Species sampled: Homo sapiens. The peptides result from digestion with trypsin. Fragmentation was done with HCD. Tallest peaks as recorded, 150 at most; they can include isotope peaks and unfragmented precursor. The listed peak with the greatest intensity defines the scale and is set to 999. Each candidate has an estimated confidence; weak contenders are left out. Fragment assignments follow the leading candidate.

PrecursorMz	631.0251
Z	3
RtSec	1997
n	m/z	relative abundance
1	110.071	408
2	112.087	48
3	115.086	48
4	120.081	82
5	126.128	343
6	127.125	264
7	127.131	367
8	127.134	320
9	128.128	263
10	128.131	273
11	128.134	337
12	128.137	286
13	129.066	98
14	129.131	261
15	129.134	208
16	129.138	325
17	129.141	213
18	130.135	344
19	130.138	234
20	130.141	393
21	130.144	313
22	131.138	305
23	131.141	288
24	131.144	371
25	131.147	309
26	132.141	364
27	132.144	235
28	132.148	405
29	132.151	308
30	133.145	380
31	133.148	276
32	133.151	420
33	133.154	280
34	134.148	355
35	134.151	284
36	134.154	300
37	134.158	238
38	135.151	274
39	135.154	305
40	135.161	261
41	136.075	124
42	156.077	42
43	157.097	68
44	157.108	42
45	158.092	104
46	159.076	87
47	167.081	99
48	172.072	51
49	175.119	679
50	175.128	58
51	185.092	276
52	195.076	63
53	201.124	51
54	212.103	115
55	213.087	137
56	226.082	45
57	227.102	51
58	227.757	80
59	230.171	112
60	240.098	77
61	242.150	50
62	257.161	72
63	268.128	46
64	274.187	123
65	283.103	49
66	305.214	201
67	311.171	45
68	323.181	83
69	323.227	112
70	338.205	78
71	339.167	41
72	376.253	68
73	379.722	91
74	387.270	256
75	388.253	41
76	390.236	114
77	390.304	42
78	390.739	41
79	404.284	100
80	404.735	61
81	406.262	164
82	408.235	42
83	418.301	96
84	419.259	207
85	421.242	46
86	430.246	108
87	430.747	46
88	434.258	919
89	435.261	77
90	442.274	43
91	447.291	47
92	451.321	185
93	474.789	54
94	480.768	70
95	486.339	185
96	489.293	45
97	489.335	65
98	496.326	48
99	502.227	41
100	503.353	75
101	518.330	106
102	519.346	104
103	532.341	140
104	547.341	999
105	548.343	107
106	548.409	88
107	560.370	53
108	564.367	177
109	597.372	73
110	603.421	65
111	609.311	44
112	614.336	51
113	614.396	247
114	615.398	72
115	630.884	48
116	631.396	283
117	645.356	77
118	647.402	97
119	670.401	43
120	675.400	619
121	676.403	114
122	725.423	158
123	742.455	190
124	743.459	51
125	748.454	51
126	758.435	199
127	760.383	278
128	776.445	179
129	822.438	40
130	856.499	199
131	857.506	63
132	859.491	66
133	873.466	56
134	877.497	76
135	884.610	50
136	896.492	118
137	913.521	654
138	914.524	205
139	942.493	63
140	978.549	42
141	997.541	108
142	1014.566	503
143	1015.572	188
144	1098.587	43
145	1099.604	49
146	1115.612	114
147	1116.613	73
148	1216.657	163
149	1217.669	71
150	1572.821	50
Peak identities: y1 +R = 175.119, y2 +V = 274.187, y3 +L = 387.270, y4 +V = 486.339, y5 +Q = 614.396, y6 +Q = 742.455, y7 +N = 856.499, y8 +G = 913.521, y9 +T = 1014.566, y10 +T = 1115.612, y11 +T = 1216.657, b1 +[+304.2071]-E = 434.258, b2 +I = 547.341, b3 +Q = 675.400, b4 +T = 776.445, b5 +T = 877.497, b6 +T = 978.549, y1-H2O = 157.108, y1-NH3 = 158.092, y2-NH3 = 257.161, y5-NH3 = 597.372, y6-NH3 = 725.423, y8-NH3 = 896.492, y9-NH3 = 997.541, y10-NH3 = 1098.587, b4-H2O = 758.435, b5-H2O = 859.491, a1 = 406.262, a2 = 519.346, a3 = 647.402, a4 = 748.454, TG internal = 159.076, GN internal = 172.072, IQ internal = 242.150, imm R-NH3 = 112.087, cleaved tag = 305.214, reporter = 126.128, reporter = 127.125, reporter = 127.131, reporter = 127.134, reporter = 128.128, reporter = 128.131, reporter = 128.134, reporter = 128.137, reporter = 129.131, reporter = 129.134, reporter = 129.138, reporter = 129.141, reporter = 130.135, reporter = 130.138, reporter = 130.141, reporter = 130.144, reporter = 131.138, reporter = 131.141, reporter = 131.144, reporter = 131.147, reporter = 132.141, reporter = 132.144, reporter = 132.148, reporter = 132.151, reporter = 133.145, reporter = 133.148, reporter = 133.151, reporter = 133.154, reporter = 134.148, reporter = 134.151, reporter = 134.154, reporter = 134.158, reporter = 135.151, reporter = 135.154, reporter = 135.161, b1 isotope = 435.261, b2 isotope = 548.343, y5 isotope = 615.398, b3 isotope = 676.403, y6 isotope = 743.459, y7 isotope = 857.506, y8 isotope = 914.524, y9 isotope = 1015.572, y10 isotope = 1116.613, y11 isotope = 1217.669
Candidate peptides:
#1 [+304.2071]-EIQTTTGNQQVLVR [firm, 99%]
Mods: a TMTpro tag on the N-terminus
Formula: C74[13C]7H140N22[15N]2O27
Monoisotopic mass: 1890.0495 Da
Explained intensity: 77%
Bonds covered: 13 of 13
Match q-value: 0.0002
Source protein: Retinol dehydrogenase 11 (RDH11, Q8TC12)
Protein's organism: Homo sapiens
Observed mass: 1890.053 Da
Residues the ladder does not order: none